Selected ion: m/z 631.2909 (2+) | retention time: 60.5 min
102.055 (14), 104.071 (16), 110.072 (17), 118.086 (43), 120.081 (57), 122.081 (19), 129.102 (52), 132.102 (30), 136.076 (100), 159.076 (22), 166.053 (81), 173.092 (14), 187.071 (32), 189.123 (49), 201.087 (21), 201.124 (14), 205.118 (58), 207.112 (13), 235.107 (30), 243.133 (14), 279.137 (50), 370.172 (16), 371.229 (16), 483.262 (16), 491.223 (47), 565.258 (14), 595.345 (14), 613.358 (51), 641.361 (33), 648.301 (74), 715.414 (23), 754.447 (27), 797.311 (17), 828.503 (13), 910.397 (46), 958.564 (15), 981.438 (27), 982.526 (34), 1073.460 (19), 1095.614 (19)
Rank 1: GEM(+15.99)GKDYIYAV - confident
Formula: C56H84N12O19S
Theoretical neutral mass: 1260.5696 Da
Share of listed intensity explained: 27%
Cleavages seen: 5 of 10
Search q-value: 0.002
From protein: Splicing factor 3B subunit 1 (SF3B1, O75533)
Observed mass: 1260.567 Da
Interpreted peaks: imm. E at 102.06 | y1+ at 118.09 | imm. Y at 136.08 | a2+ at 159.08 | b2+ at 187.07 | y2+ at 189.12 | b7+ at 797.31 | b8+ at 910.40 | b9+ at 1073.46
Looks chimeric with: KEIELPSGQLM(+15.99)/2 at m/z 630.83, with y1+ at 166.05 | y2+ at 279.14 | b3+ at 371.23 | b5+ at 613.36 | y6+ at 648.30 | b9+ at 982.53

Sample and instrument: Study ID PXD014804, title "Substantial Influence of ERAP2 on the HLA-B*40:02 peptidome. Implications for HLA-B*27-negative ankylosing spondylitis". The sample comes from Homo sapiens. Recorded for this sample: strain: HMy2.C1R transfected with HLA-B*40:02; material: B lymphoblastoid cells; extract: HLA class I-bound peptides (W6/32 immunoaffinity, acid elution). Protease treatment was omitted before the peptides were measured. For these measurements the instrument was Q Exactive and fragmentation was done by HCD.